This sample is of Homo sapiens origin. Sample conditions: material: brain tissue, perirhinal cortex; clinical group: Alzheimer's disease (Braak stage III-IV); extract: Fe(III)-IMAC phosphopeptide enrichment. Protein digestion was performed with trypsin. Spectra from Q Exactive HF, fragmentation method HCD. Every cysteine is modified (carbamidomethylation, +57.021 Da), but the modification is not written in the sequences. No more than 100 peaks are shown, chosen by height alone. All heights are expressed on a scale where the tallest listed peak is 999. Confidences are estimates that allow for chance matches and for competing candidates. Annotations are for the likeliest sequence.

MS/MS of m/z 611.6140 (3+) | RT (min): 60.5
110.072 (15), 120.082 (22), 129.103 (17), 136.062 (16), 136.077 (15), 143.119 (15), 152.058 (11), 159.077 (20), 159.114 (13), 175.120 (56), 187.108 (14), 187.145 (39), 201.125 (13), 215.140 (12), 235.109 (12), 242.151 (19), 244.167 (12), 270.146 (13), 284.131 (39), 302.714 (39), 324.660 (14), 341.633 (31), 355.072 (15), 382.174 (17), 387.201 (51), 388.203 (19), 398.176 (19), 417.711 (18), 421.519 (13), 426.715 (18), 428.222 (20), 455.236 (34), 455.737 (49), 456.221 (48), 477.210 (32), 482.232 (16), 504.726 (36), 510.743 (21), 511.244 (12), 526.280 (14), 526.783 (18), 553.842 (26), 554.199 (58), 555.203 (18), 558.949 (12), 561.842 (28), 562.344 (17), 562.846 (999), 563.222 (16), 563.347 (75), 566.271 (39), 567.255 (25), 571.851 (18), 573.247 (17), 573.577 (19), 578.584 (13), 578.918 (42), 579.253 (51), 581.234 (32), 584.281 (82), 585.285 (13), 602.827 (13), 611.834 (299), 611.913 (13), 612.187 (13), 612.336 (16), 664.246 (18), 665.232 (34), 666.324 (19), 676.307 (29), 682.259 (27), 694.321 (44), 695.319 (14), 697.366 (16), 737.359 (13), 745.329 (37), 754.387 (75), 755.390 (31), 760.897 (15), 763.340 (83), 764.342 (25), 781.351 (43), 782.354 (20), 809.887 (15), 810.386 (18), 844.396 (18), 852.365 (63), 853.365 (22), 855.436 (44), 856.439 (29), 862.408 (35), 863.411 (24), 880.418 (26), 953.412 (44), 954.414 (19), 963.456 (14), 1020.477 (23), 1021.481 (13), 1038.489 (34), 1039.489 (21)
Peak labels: 175.120 is y1, 387.201 is y3, 554.199 is y4, 682.259 is y5, 341.633 is y5^2, 398.176 is y6^2, 852.365 is y7, 953.412 is y8, 477.210 is y8^2, 581.234 is b5, 694.321 is b6, 781.351 is b7, 880.418 is b8, 1038.489 is b10, 456.221 is y4-98, 584.281 is y5-98, 664.246 is y5-18, 665.232 is y5-17, 697.366 is y6-98, 754.387 is y7-98, 855.436 is y8-98, 428.222 is y8-98^2, 563.222 is b5-18, 676.307 is b6-18, 763.340 is b7-18, 382.174 is b7-18^2, 862.408 is b8-18, 963.456 is b9-18, 482.232 is b9-18^2, 1020.477 is b10-18, 510.743 is b10-18^2, 666.324 is a6, 110.072 is imm(H), 388.203 is y3+i, 511.244 is b10-18^2+i, 555.203 is y4+i, 585.285 is y5-98+i, 695.319 is b6+i, 755.390 is y7-98+i, 764.342 is b7-18+i, 782.354 is b7+i, 853.365 is y7+i, 856.439 is y8-98+i, 863.411 is b8-18+i, 954.414 is y8+i, 1021.481 is b10-18+i, 1039.489 is b10+i
Proposed peptide: EEQHGISVTGLQS(+79.97)PDR (prob. 99%)
Molecular formula: C72H118N23O31P | Explained intensity: 38% | Backbone bonds with an ion: 10 of 15 | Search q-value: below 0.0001 | Organism: Homo sapiens | Precursor neutral mass: 1831.820 Da | Residues whose order the peaks leave open: E1-G5, P14-D15